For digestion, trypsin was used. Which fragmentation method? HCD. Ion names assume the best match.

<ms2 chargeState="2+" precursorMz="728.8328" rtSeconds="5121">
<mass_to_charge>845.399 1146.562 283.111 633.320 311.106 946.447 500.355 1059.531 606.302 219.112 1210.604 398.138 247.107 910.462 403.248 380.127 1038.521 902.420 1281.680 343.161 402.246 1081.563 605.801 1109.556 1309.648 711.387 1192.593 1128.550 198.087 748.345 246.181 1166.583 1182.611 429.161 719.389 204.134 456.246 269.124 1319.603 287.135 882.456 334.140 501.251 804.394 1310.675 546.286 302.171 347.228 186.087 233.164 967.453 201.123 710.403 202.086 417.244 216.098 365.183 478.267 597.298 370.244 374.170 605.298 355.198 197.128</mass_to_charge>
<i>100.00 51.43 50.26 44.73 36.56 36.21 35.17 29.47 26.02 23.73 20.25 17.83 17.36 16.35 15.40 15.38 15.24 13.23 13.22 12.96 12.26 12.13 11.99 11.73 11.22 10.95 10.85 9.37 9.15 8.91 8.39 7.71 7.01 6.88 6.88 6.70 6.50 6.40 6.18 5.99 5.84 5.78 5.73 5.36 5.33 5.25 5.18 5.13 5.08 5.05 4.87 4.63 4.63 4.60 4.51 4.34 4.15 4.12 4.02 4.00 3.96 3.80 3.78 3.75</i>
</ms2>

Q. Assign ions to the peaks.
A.
internal SL	201.12
b2-CH4SO	247.11
a2	283.11
y2-NH3	287.14
internal SLT	302.17
b2	311.11
b3-CH4SO	334.14
b3-H2O	380.13
b3	398.14
y3	417.24
internal PDSE	429.16
y4	546.29
y5	633.32
y6	748.35
y7	845.40
y8	946.45
y9	1059.53
y10-H2O	1128.55
y10	1146.56

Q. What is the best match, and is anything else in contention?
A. M(+15.99)YSLTPDSEIER
ID confidence: 99%
Next best: none close

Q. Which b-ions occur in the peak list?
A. b2 and b3.

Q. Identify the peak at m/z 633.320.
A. The ion at m/z 633.320 is y5, corresponding to the last 5 residues (SEIER), charge 1+.